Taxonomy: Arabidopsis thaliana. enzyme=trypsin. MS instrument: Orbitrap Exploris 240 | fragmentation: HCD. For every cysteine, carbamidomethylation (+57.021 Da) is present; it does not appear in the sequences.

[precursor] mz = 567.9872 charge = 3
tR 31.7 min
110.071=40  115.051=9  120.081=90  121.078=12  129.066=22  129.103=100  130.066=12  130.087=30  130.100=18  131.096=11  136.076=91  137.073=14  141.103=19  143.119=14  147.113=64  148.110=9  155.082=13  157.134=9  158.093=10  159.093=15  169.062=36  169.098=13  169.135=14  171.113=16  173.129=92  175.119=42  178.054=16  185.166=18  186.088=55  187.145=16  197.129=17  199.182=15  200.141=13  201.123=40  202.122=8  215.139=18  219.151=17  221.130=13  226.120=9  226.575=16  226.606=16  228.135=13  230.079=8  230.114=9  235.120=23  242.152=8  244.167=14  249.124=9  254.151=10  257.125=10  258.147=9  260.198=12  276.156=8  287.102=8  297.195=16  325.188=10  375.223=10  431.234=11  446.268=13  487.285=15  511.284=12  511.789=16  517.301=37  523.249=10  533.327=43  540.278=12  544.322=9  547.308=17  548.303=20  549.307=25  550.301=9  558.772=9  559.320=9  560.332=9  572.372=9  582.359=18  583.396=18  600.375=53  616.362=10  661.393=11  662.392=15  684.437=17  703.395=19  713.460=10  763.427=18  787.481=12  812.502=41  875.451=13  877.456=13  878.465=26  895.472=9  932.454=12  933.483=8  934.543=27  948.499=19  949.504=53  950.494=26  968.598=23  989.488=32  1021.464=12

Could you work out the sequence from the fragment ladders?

The 3+ precursor at m/z 567.9872 corresponds to a neutral mass of 1700.940 Da.

y series (read from the C-terminus; start 19.018, water plus a proton):
y1 147.113: +128.095 = K
y2 276.156: +129.043 = E
y3 375.223: +99.067 = V
y4 446.268: +71.045 = A
y5 517.301: +71.033 = A
y6 616.362: +99.061 = V
y7 703.395: +87.033 = S
y9 875.451: +172.056 = a gap, perhaps D + G
y10 932.454: +57.003 = G
y11 989.488: +57.034 = G
MH+ exceeds the last y ion by 712.46, corresponding to a gap (residues unknown)

b ions read from the N-terminal end; the starting point is a proton (1.007):
b(n) 487.285: +486.278 = a gap (residues unknown)
b(n) 600.375: +113.090 = L/I
b(n) 713.460: +113.085 = L/I

Combined: [gap 486.278]LLGG[gap 172.056]SVAAVEK. These steps give only the mass of each gap. Read L as L or I.

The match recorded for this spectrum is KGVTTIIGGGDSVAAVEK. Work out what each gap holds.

486.278 = KGVTT (calculated 486.280)
172.056 = GD (calculated 172.048)
Whole peptide: calculated 1700.931 Da, measured 1700.940.

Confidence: almost certain, 99%
Labelled peaks: y1 = 147.113; y2 = 276.156; y3 = 375.223; y4 = 446.268; y5 = 517.301; y6 = 616.362; y7 = 703.395; y9 = 875.451; y10 = 932.454; y11 = 989.488; b5 = 487.285; b6 = 600.375; b7 = 713.460; y1-H2O = 129.103; y1-NH3 = 130.087; y2-H2O = 258.147; y2-NH3++ = 130.066; b2-NH3 = 169.098; b6-H2O = 582.359
Apparently also in the isolation window: APGVQTPVIVR/2 at m/z 568.85, with y1 = 175.119; b3 = 226.120; b4 = 325.188; y5 = 583.396; y7 = 812.502; y9 = 968.598